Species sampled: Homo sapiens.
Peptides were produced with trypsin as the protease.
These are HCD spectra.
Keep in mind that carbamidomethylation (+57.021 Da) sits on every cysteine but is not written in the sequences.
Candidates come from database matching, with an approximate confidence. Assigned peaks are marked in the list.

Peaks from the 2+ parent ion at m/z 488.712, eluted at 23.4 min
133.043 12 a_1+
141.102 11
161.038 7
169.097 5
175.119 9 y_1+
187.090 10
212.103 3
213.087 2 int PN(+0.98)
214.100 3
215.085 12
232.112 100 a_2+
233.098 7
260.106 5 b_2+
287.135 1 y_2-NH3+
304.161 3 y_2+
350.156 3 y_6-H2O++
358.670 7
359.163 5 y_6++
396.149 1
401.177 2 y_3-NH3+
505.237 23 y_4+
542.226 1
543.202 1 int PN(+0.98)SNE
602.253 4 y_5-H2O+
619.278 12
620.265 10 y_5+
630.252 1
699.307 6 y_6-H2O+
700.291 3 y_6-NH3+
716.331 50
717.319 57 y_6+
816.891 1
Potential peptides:
  CVPN(+0.98)SNER, probability 0.99
Elemental formula: C37H61N13O16S | Protein: Lactotransferrin (LTF, P02788) | Residues: 536-543 | Species: Homo sapiens | Neutral mass: 975.409 Da | Order not fixed by the main ion series: C1-V2, S5-N6